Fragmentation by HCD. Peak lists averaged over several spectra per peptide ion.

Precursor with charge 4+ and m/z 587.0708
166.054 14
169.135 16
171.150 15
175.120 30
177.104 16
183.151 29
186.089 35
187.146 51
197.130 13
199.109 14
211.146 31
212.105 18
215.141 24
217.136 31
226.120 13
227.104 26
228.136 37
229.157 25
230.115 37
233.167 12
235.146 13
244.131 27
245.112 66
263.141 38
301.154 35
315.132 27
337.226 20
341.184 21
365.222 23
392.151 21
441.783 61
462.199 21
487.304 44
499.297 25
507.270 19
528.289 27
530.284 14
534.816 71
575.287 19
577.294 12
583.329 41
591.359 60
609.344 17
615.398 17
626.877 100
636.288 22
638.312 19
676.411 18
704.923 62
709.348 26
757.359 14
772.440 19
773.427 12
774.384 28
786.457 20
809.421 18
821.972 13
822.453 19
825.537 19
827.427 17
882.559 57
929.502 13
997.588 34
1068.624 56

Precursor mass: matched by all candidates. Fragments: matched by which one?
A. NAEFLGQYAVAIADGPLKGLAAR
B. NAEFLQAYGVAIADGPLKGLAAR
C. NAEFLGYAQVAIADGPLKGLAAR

B: NAEFLQAYGVAIADGPLKGLAAR. Ion matches (b and y): 17 for A, 21 for B and 17 for C.

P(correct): 0.99
Assignments: 175.120 [y_1]; 487.304 [y_5]; 615.398 [y_6]; 825.537 [y_8]; 882.559 [y_9]; 441.783 [y_9^2]; 997.588 [y_10]; 499.297 [y_10^2]; 1068.624 [y_11]; 534.816 [y_11^2]; 591.359 [y_12^2]; 626.877 [y_13^2]; 676.411 [y_14^2]; 704.923 [y_15^2]; 786.457 [y_16^2]; 821.972 [y_17^2]; 186.089 [b_2]; 315.132 [b_3]; 462.199 [b_4]; 575.287 [b_5]; 774.384 [b_7]; 757.359 [b_7-17]; 183.151 [internal PL-28]; 211.146 [internal PL]; 228.136 [internal GVA]